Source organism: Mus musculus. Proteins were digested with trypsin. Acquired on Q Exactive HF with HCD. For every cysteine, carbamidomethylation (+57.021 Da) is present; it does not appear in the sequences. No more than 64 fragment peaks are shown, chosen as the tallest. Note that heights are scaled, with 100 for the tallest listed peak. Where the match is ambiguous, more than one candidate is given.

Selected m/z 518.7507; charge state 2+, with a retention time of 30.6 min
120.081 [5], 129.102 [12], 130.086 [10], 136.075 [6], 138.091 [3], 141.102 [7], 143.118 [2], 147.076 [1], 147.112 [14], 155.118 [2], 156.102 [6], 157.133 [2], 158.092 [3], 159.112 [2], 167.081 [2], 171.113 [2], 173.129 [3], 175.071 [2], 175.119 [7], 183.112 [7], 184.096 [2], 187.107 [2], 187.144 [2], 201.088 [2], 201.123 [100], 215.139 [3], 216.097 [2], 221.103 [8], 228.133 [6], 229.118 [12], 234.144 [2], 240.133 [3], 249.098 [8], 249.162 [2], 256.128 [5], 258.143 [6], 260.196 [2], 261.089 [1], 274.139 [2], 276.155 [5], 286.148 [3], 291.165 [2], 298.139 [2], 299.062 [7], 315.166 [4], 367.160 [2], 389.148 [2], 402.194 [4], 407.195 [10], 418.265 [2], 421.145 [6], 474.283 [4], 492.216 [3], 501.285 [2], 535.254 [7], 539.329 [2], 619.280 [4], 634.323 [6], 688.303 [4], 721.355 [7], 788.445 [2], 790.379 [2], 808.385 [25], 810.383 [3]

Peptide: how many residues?
Residue count: 9.

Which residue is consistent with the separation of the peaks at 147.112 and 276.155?
The residue matching the gap of 129.043 is glutamate (E), residue mass 129.043.

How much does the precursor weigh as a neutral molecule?
Evaluating 2 × (m/z − 1.00728) gives 1035.487 Da.

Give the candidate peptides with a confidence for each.
1) DLSSVQMEK (0.99)

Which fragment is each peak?
129.102 = y(1)-H2O, 130.086 = y(1)-NH3, 147.076 = internal SS-CO, 147.112 = y(1), 159.112 = internal SV-CO, 175.071 = internal SS, 187.107 = internal SV, 201.123 = a(2), 228.133 = internal VQ, 229.118 = b(2), 256.128 = internal SSV-H2O, 258.143 = y(2)-H2O, 261.089 = internal ME, 274.139 = internal SSV, 276.155 = y(2), 298.139 = b(3)-H2O, 315.166 = internal SVQ, 389.148 = internal QME, 402.194 = internal SSVQ, 407.195 = y(3), 535.254 = y(4), 634.323 = y(5), 721.355 = y(6), 790.379 = y(7)-H2O, 808.385 = y(7)